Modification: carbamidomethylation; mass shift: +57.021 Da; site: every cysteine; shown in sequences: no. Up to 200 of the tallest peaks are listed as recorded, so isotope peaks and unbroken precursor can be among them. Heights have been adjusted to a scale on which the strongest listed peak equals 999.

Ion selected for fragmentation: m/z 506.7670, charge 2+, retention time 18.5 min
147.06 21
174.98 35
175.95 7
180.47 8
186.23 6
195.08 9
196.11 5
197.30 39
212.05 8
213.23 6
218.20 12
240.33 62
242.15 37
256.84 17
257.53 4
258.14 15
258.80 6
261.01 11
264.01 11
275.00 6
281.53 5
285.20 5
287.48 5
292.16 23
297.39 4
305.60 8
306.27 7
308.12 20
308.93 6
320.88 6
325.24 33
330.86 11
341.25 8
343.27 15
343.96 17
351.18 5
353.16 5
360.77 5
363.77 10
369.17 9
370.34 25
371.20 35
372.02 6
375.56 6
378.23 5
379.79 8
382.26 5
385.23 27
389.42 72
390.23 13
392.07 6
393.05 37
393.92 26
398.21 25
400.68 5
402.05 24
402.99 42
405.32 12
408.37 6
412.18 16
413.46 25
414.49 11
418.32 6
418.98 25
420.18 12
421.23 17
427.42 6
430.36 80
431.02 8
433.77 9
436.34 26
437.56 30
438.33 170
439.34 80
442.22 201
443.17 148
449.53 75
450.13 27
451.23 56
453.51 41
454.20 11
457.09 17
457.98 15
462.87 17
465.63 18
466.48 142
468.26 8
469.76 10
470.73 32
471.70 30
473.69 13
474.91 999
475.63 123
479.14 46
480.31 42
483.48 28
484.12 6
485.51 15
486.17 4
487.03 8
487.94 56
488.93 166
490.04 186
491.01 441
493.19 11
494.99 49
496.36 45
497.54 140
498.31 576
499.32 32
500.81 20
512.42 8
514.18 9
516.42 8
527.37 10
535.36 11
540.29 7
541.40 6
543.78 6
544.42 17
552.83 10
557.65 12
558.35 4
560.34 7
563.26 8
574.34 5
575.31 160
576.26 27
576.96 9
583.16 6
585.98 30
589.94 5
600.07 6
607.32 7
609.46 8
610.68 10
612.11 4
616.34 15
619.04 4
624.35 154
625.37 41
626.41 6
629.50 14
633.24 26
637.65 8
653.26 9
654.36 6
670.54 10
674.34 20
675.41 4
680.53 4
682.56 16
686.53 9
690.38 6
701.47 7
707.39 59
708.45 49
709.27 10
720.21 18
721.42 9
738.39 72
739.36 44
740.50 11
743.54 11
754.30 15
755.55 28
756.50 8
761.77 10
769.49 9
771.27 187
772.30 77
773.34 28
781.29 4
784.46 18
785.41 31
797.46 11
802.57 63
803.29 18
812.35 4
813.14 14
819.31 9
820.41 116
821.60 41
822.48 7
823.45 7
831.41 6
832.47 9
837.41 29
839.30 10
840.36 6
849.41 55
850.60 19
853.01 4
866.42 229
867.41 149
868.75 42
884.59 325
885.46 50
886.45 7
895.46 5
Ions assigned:
  147.06 y_1
  242.15 b_2
  371.20 b_3-H2O
  372.02 b_3-H2O iso1
  438.33 y_3
  575.31 b_5
  576.26 b_5 iso1
  624.35 y_5
  625.37 y_5 iso1
  738.39 b_6
  739.36 b_6 iso1
  771.27 y_6
  772.30 y_6 iso1
  849.41 b_7-NH3
  850.60 b_7-NH3 iso1
  866.42 b_7
  884.59 y_7
  885.46 y_7 iso1
Peptide call: KLM[Oxidation]GEYQK [very high, 99%]
Mods: oxidation on M3 | Chemical formula: C44H73N11O14S | Theoretical neutral mass: 1011.5059 Da | Share of listed intensity explained: 21% | Bond coverage: 6 of 7 | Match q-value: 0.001 | Precursor neutral mass: 1011.519 Da | Residues whose order the peaks leave open: G4-E5

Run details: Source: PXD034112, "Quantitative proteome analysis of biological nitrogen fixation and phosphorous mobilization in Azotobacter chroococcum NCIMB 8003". Conditions of this sample: organism: Azotobacter chroococcum; strain: NCIMB 8003; material: cells. Cleaved with trypsin. Fragmentation was carried out by CID, with Orbitrap Fusion as the instrument. Low-resolution MS/MS; allow 0.5 m/z on fragment masses.